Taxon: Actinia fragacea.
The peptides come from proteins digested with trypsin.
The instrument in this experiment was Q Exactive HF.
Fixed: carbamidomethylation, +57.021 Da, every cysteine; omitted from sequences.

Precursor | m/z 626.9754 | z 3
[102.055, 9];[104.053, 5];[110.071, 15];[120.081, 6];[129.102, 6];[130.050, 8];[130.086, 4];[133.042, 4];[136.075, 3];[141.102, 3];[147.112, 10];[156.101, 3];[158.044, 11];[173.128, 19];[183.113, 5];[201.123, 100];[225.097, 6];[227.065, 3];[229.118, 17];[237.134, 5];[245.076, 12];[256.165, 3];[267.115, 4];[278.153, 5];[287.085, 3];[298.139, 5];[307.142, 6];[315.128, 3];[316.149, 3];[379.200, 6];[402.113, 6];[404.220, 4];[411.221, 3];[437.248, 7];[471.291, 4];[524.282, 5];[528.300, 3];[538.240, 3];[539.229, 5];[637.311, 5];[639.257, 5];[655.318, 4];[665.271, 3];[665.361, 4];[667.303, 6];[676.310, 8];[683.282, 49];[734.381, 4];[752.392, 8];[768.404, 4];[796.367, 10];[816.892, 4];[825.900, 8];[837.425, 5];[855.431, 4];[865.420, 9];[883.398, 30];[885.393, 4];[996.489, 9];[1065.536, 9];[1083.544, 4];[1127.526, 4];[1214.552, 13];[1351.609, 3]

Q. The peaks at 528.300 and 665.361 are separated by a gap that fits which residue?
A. The spacing of 137.061 matches histidine (H), whose residue mass is 137.059.

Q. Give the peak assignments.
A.
y1 +K 147.112
y2 +M 278.153
y3 +T 379.200
y4 +C 539.229
y6 +GS 683.282
y7 +L 796.367
y8 +S 883.398
y9 +I 996.489
y10 +M 1127.526
y11 +S 1214.552
y12 +H 1351.609
y12^2 676.310
y15^2 +SLV 825.900
b2 +DL 229.118
b3 +S 316.149
b5 +LV 528.300
b6 +H 665.361
b7 +S 752.392
b10 +MIS 1083.544
y1-18 129.102
y1-17 130.086
y6-18 665.271
y12-18^2 667.303
y15-18^2 816.892
b3-18 298.139
b4-18 411.221
b7-18 734.381
b8-18 865.420
b10-18 1065.536
a2 201.123
internal HS 225.097
internal VH 237.134
internal SLVH 437.248
immonium M 104.053
immonium H 110.071
immonium C(cam) 133.042

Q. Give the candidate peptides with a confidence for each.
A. DLSLVHSMISLGSCTMK, firm